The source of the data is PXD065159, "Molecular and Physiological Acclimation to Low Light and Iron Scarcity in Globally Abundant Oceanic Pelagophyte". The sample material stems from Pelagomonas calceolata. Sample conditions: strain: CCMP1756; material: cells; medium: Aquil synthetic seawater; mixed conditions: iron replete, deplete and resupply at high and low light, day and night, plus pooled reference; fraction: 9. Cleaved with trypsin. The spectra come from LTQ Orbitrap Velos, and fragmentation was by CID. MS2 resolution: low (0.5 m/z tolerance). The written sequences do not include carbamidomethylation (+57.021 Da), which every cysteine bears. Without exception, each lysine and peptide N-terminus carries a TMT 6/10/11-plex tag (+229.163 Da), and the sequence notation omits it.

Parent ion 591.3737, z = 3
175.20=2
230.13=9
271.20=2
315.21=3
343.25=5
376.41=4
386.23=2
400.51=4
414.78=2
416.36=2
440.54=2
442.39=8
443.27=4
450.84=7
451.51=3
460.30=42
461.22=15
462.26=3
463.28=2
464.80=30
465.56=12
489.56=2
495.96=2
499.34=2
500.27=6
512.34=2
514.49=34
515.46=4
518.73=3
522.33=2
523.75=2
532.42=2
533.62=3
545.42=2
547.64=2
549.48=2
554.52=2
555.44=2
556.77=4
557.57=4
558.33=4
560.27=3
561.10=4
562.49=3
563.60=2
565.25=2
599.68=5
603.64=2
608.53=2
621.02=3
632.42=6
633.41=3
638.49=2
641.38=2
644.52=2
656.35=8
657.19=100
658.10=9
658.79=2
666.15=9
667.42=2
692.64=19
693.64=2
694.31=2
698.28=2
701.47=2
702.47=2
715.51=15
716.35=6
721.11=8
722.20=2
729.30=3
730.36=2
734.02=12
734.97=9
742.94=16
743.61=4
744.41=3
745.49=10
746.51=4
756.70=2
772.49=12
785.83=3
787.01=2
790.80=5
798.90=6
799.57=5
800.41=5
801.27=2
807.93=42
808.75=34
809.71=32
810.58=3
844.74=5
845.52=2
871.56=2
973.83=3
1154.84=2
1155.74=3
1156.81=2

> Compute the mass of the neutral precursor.
1771.099 Da, found by subtracting 1.00728 from the m/z and multiplying the difference by 3.

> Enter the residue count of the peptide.
It contains 12 residues.

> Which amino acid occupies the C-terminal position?
Arginine (R)

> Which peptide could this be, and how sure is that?
IVKEVLGDATLR [99%]

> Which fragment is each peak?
[(175.20, "y1"), (460.30, "y4"), (632.42, "y6"), (745.49, "y7"), (666.15, "y10++"), (715.51, "y11++"), (343.25, "b1"), (442.39, "b2"), (464.80, "b4++"), (514.49, "b5++"), (657.19, "b8++"), (692.64, "b9++"), (742.94, "b10++"), (734.02, "b10-H2O++"), (461.22, "y4 13C"), (633.41, "y6 13C"), (746.51, "y7 13C")]

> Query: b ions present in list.
b1, b2, b4, b5, b8, b9 and b10.